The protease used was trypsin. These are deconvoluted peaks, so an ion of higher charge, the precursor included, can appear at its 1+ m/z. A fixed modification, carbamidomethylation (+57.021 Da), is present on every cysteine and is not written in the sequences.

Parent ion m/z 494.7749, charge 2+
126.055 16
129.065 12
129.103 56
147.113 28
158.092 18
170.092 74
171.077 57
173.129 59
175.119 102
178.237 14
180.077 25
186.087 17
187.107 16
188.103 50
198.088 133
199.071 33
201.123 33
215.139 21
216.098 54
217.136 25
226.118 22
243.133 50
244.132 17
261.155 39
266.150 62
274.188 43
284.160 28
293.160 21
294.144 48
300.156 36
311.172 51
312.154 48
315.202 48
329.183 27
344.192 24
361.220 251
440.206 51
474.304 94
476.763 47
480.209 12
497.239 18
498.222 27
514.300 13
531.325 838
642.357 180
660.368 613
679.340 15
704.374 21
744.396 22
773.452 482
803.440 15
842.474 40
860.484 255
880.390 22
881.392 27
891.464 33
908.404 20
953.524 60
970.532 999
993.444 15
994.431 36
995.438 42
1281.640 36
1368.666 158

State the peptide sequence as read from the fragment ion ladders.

For the precursor at m/z 494.7749 in charge state 2+, the neutral mass is 987.535 Da.

y ladder as read from the C-terminus, with water plus a proton (19.018) as the base:
y1 175.119: +156.101 = R
y2 274.188: +99.069 = V
y3 361.220: +87.032 = S
y4 474.304: +113.084 = L/I
y5 531.325: +57.021 = G
y6 660.368: +129.043 = E
y7 773.452: +113.084 = L/I
y8 860.484: +87.032 = S
What is left from the last y ion to MH+: 128.06 = Q

b series read N-terminus first; origin at a proton (1.007):
b2 216.098: +215.091 = maybe N + T, or Q + S; order not shown
b3 329.183: +113.085 = L/I

With a calculated mass of 987.535 Da, QSLEGLSVR is the matched peptide. The masses do not tell L from I, so that choice is not read from the ladders.

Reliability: 99%
Peaks accounted for: 531.325 = y5, 660.368 = y6, 773.452 = y7, 860.484 = y8, 361.220 = y3, 642.357 = y6-18, 198.088 = b2-18, 175.119 = y1, 474.304 = y4, 173.129 = SL-28 internal, 216.098 = b2, 311.172 = b3-18, 243.133 = LE internal, 188.103 = a2, 312.154 = b3-17, 274.188 = y2, 842.474 = y8-18, 300.156 = LEG internal, 199.071 = b2-17, 201.123 = SL internal, 329.183 = b3, 498.222 = b5-17, 344.192 = y3-17, 215.139 = LE-28 internal, 158.092 = y1-17, 497.239 = b5-18, 187.107 = SV internal, 514.300 = y5-17